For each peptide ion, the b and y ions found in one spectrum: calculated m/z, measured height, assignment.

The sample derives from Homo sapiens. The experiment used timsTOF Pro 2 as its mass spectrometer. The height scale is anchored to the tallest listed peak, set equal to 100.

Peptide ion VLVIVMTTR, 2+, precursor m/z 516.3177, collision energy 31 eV
213.160;35 b2,312.228;33 b3,508.255;22 y4,607.323;100 y5,720.407;71 y6,
819.476;71 y7,932.560;15 y8

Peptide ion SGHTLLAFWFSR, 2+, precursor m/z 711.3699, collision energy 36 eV
383.167;27 b4,496.251;40 b5,609.336;26 b6,680.373;4 b7,742.367;100 y5,
813.404;12 y6,827.441;33 b8,926.488;25 y7,1039.572;43 y8,1140.620;50 y9

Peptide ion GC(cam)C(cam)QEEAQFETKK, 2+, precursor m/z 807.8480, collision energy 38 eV
764.234;27 b6,780.425;55 y6,980.505;32 y8,1109.547;100 y9,1237.606;15 y10,
1239.441;28 b10

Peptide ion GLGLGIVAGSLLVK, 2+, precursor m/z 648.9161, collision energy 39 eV
341.218;100 b4,359.265;26 y3,398.240;50 b5,472.349;69 y4,511.324;41 b6,
610.392;31 b7,616.403;34 y6,681.429;25 b8,687.440;58 y7,786.508;56 y8,
899.592;60 y9,956.614;75 y10,1069.698;31 y11,1126.719;44 y12

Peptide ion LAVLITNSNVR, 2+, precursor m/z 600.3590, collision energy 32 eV
274.187;31 y2,284.197;69 b3,388.230;51 y3,397.281;36 b4,475.262;25 y4,
510.365;19 b5,589.305;35 y5,690.353;92 y6,803.437;83 y7,812.488;21 b8,
916.521;100 y8,926.531;4 b9,1015.589;28 y9,1025.599;26 b10,1086.627;28 y10

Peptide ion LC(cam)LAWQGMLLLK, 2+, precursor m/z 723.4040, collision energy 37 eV
274.122;31 b2,373.281;30 y3,387.206;49 b3,486.365;55 y4,644.323;49 b5,
674.427;23 y6,802.486;100 y7,988.565;34 y8,1059.602;35 y9,1073.527;47 b9,
1172.686;40 y10,1186.611;26 b10

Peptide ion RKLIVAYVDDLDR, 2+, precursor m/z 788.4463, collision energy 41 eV
403.230;51 y3,518.257;80 y4,681.477;66 b6,732.352;59 y6,895.416;55 y7,
943.609;36 b8,1058.636;35 b9,1065.521;92 y9,1173.663;100 b10,1401.774;26 b12

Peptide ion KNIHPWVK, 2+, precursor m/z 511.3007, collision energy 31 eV
246.181;38 y2,356.229;71 b3,432.261;38 y3,493.288;100 b4,529.313;38 y4,
666.372;39 y5,776.420;27 b6,779.456;61 y6,875.489;33 b7,893.499;50 y7

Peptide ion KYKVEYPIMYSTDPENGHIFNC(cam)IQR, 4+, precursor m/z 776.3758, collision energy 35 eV
406.221;53 b6++,420.261;24 b3,454.747;49 b7++,511.289;48 b8++,519.329;43 b4,
572.788;62 y9++,576.292;57 y4,576.810;51 b9++,629.809;39 y10++,648.372;35 b5,
658.341;40 b10++,690.335;42 y5,701.857;44 b11++,742.857;49 y12++,800.370;58 y13++,
811.435;57 b6,837.404;68 y6,850.894;47 y14++,894.410;100 y15++,908.488;56 b7,
950.488;6 y7,975.942;47 y16++,1021.572;37 b8,1041.462;88 y17++,1087.547;16 y8,
1144.568;35 y9,1146.530;24 y19++,1152.612;41 b9,1315.676;16 b10,1387.654;33 y11,
1402.708;48 b11,1484.706;33 y12

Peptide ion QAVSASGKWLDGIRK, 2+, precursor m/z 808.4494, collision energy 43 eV
299.171;93 b3,544.273;72 b6,1015.605;88 y8,1072.626;66 y9,1159.658;85 y10,
1230.695;39 y11,1317.727;100 y12

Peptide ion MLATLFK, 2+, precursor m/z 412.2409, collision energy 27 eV
294.181;33 y2,407.265;25 y3,508.313;57 y4,579.350;99 y5,692.434;100 y6